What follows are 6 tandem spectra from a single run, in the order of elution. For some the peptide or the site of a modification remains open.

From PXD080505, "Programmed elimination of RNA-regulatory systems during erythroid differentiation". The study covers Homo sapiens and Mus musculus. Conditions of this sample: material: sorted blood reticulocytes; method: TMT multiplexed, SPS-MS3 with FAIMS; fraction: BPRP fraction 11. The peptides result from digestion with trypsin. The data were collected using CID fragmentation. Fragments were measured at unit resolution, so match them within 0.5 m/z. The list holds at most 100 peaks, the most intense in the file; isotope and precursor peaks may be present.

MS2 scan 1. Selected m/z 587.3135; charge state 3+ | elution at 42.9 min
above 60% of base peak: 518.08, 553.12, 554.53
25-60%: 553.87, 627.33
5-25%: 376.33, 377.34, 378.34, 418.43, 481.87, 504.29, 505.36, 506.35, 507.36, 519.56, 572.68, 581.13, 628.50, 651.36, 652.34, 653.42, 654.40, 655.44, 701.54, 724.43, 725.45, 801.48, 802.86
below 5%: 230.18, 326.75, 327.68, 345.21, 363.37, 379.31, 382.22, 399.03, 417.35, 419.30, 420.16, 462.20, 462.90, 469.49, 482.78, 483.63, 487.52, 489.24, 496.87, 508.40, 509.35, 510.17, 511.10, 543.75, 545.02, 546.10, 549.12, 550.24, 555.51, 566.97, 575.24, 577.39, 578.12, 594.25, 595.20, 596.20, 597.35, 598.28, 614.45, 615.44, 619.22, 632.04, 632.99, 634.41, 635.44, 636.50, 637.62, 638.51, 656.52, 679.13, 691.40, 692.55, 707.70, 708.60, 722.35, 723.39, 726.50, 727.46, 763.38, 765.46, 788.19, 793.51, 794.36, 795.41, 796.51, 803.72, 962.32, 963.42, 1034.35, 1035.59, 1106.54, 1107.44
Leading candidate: (tmt)-TQDQLSAYPEK(tmt) with a sodium ion in place of a proton (+21.982 Da) (unlocalised) 40%
Peak annotations:
m/z 376.33: y1
m/z 505.36: y2
m/z 596.20: b3
m/z 651.36: y9²⁺
m/z 724.43: b4
m/z 765.46: y4

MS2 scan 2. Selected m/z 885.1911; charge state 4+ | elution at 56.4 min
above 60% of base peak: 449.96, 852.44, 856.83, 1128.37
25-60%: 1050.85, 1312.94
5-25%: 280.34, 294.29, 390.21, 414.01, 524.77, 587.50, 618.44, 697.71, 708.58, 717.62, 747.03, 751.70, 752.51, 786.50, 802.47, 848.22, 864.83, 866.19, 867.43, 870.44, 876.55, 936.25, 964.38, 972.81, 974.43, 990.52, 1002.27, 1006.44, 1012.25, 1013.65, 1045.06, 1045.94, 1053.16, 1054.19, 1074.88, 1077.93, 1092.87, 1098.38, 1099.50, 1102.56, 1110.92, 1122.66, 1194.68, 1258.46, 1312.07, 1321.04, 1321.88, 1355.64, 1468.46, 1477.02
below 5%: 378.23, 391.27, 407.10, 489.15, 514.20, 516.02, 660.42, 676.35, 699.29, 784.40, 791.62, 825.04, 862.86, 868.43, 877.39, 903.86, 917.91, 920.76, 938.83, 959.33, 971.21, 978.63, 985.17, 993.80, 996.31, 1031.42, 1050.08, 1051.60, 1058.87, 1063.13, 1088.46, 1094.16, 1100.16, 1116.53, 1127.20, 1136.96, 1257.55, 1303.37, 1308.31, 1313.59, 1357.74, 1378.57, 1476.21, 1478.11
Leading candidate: no reliable match

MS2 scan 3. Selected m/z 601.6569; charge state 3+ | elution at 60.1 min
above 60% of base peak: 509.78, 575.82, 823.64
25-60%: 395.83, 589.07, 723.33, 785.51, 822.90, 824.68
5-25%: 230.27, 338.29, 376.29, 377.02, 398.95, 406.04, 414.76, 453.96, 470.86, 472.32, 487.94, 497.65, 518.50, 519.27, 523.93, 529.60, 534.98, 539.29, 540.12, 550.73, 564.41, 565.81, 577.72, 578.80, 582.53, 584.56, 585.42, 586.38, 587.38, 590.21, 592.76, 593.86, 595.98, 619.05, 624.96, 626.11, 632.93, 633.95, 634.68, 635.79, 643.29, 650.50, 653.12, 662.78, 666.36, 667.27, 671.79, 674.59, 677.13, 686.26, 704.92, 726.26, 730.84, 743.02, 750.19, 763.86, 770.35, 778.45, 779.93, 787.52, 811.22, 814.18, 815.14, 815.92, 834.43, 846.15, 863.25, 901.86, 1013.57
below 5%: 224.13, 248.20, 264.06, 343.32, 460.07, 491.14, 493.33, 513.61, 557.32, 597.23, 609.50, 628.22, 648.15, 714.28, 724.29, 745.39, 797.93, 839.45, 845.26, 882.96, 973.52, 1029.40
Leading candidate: (tmt)-LELAEVEDNYK(tmt) with a sodium ion in place of a proton (+21.982 Da); the site is not settled 90%
Source protein: Tax1-binding protein 1 homolog (Tax1bp1, Q3UKC1)
Peak annotations:
m/z 343.32: b1
m/z 376.29: y1
m/z 395.83: y4²⁺
m/z 472.32: b2
m/z 509.78: y6²⁺
m/z 539.29: y2
m/z 575.82: b8²⁺
m/z 585.42: b3
m/z 586.38: b3 iso1
m/z 595.98: precursor-H2O³⁺
m/z 666.36: y9²⁺
m/z 730.84: y10²⁺
m/z 785.51: b5
m/z 1013.57: b7

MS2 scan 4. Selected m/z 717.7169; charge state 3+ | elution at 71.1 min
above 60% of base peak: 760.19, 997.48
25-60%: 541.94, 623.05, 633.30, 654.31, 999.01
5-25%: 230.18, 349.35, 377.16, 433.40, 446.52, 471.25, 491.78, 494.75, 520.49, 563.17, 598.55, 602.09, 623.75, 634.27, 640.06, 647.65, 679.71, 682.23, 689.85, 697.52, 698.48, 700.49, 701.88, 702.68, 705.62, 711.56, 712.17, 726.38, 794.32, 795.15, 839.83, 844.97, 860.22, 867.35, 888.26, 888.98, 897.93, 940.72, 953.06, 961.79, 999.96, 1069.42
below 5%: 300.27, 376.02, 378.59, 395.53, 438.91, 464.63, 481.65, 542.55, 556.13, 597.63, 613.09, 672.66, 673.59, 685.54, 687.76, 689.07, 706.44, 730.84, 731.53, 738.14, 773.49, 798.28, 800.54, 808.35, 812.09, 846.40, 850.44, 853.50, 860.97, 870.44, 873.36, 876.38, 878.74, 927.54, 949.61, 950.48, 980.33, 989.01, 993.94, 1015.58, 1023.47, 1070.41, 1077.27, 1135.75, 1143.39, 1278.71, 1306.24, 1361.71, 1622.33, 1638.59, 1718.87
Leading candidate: (tmt)-FSVYITESQPDLSGK(tmt) and a sodium ion in place of a proton (+21.982 Da), position not fixed by the fragments 90%
Source protein: Translation initiation factor eIF2B subunit alpha (Eif2b1, Q99LC8)
Peak annotations:
m/z 377.16: b1
m/z 433.40: y2
m/z 520.49: y3
m/z 541.94: y8²⁺
m/z 563.17: b3
m/z 633.30: y4
m/z 634.27: y4 iso1
m/z 682.23: b10-H2O²⁺
m/z 711.56: precursor-H2O³⁺
m/z 726.38: b4
m/z 760.19: b11²⁺
m/z 795.15: y12²⁺
m/z 860.22: b13²⁺
m/z 867.35: y6
m/z 888.26: b14²⁺ or y14²⁺
m/z 1069.42: b7
m/z 1070.41: b7 iso1
m/z 1718.87: b13

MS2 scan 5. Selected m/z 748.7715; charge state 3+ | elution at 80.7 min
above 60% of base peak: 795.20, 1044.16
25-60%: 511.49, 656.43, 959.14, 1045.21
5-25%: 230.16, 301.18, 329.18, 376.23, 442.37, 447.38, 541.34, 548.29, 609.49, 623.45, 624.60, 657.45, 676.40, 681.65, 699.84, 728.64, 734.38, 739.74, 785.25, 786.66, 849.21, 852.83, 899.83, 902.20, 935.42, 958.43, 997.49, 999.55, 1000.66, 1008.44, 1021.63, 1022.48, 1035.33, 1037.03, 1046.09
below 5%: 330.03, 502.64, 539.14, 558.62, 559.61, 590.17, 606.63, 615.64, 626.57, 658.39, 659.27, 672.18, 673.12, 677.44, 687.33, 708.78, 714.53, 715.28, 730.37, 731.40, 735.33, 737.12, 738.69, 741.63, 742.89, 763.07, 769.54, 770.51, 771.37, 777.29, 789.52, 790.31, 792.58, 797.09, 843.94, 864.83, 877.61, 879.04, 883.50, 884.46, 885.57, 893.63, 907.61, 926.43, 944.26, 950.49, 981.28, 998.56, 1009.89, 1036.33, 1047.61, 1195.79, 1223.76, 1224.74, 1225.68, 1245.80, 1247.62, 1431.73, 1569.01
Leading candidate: (tmt)-VLVDINNPEPLIQTAK(tmt) and a sodium ion in place of a proton (+21.982 Da), position not fixed by the fragments 90%
Source protein: T-complex protein 1 subunit epsilon (Cct5, P80316)
Peak annotations:
m/z 301.18: a1
m/z 329.18: b1
m/z 376.23: y1
m/z 442.37: b2
m/z 447.38: y2
m/z 541.34: b3
m/z 548.29: y3
m/z 623.45: b9²⁺
m/z 624.60: y9²⁺
m/z 656.43: b4
m/z 657.45: b4 iso1
m/z 676.40: y4
m/z 677.44: y4 iso1
m/z 728.64: b11²⁺
m/z 742.89: precursor-H2O³⁺
m/z 771.37: y5-H2O
m/z 785.25: b12²⁺
m/z 789.52: y5
m/z 795.20: y12²⁺
m/z 849.21: b13²⁺
m/z 852.83: y13²⁺
m/z 883.50: b6
m/z 885.57: y6-NH3
m/z 899.83: b14²⁺
m/z 902.20: y14²⁺
m/z 958.43: y15²⁺
m/z 997.49: b7
m/z 998.56: b7 iso1
m/z 999.55: y7
m/z 1000.66: y7 iso1
m/z 1245.80: b9
m/z 1247.62: y9

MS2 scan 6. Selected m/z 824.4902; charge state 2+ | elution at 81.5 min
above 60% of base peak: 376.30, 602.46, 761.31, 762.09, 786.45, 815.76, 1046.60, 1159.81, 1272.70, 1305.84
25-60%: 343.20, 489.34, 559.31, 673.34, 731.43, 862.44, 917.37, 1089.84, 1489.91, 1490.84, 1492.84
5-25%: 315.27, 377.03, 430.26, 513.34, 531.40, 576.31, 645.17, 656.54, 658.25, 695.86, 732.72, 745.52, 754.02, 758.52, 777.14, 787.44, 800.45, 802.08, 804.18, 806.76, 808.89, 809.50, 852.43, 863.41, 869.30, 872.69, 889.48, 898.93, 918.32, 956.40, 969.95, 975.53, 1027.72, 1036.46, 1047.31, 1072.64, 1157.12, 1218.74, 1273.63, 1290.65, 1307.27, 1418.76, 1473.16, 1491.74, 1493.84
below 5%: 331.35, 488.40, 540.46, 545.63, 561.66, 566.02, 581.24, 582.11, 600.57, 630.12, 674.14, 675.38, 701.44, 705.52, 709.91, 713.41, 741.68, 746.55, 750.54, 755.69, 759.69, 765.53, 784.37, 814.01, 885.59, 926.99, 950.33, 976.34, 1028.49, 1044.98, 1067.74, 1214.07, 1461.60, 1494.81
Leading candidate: (tmt)-ISENLMEIIK(tmt) 99%
Molecular formula: C68[13C]8H132N14[15N]2O21S
Monoisotopic mass: 1646.9683 Da
Source protein: DNA excision repair protein ERCC-6-like (Ercc6l, Q8BHK9)
Peak annotations:
m/z 315.27: a1
m/z 343.20: b1
m/z 376.30: y1
m/z 430.26: b2
m/z 488.40: y6²⁺
m/z 489.34: y2
m/z 531.40: a3
m/z 559.31: b3
m/z 602.46: y3
m/z 673.34: b4
m/z 674.14: b4 iso1
m/z 713.41: y4-H2O
m/z 731.43: y4
m/z 786.45: b5
m/z 787.44: b5 iso1
m/z 815.76: precursor-H2O²⁺
m/z 862.44: y5
m/z 863.41: y5 iso1
m/z 889.48: a6
m/z 917.37: b6
m/z 918.32: b6 iso1
m/z 975.53: y6
m/z 976.34: y6 iso1
m/z 1046.60: b7
m/z 1072.64: y7-NH3
m/z 1089.84: y7
m/z 1218.74: y8
m/z 1272.70: b9
m/z 1273.63: b9 iso1
m/z 1305.84: y9